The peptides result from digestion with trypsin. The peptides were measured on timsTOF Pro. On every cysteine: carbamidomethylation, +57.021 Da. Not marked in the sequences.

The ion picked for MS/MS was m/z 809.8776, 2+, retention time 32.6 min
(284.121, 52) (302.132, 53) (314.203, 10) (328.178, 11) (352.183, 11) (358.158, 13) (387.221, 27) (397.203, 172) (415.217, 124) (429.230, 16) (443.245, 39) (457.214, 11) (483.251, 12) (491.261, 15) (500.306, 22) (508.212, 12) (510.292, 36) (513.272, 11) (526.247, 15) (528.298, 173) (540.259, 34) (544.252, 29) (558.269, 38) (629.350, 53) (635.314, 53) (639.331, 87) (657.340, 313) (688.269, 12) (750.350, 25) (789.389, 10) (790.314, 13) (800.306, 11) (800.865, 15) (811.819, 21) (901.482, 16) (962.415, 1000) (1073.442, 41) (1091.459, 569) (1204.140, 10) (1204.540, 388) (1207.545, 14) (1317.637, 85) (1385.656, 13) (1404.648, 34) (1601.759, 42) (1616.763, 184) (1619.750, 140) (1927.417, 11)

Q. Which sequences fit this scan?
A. {"DVSILEPDDGSGWTK": "99%"}

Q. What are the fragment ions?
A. {"y9": 962.415, "y10": 1091.459, "y11": 1204.540, "b6": 657.340, "b5": 528.298, "b4-18": 397.203, "b4": 415.217, "b6-18": 639.331, "y12": 1317.637, "a6": 629.350, "y6": 635.314, "b3": 302.132, "b3-18": 284.121, "y10-18": 1073.442, "SILE internal": 443.245, "b5-18": 510.292, "y13": 1404.648, "a4": 387.221, "y7": 750.350, "a5": 500.306, "y4": 491.261, "p-18^2": 800.865, "SIL internal": 314.203}

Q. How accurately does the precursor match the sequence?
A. By calculation the m/z is 809.8834, which means an error of -7.2 ppm.